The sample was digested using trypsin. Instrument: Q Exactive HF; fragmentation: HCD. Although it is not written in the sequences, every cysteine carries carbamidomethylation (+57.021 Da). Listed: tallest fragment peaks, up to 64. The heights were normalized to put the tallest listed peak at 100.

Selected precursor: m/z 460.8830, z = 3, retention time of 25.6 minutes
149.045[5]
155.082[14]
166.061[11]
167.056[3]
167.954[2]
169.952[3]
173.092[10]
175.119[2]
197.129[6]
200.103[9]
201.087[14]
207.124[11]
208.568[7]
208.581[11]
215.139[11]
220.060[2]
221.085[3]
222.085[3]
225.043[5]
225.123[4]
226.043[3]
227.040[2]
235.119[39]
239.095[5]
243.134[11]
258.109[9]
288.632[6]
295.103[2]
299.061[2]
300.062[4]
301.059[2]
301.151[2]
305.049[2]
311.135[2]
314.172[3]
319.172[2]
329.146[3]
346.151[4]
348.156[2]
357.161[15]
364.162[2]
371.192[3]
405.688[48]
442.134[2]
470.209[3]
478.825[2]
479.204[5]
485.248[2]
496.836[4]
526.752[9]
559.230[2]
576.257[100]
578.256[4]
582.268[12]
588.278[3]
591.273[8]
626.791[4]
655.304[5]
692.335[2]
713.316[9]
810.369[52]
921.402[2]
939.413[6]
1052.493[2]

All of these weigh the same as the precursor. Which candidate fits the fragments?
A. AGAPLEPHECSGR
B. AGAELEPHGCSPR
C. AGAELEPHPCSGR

(C)

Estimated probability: 0.99
Matched peaks:
- 173.092: int AE-CO
- 175.119: y1
- 200.103: b3
- 201.087: int AE
- 207.124: int PH-CO
- 215.139: int EL-CO
- 225.123: int EL-H2O
- 235.119: int PH
- 243.134: int EL
- 258.109: int GAE
- 288.632: y5²⁺
- 301.151: a4
- 311.135: b4-H2O
- 314.172: int AEL
- 319.172: y3
- 329.146: b4
- 346.151: int EPH-H2O
- 348.156: y6-H2O²⁺
- 357.161: y6²⁺
- 364.162: int EPH
- 371.192: int GAEL
- 405.688: y7²⁺
- 470.209: y8²⁺
- 479.204: y4
- 526.752: y9²⁺
- 559.230: y5-NH3
- 576.257: y5
- 582.268: y10-H2O²⁺
- 591.273: y10²⁺
- 626.791: y11²⁺
- 655.304: y12²⁺
- 713.316: y6
- 810.369: y7
- 921.402: y8-H2O
- 939.413: y8
- 1052.493: y9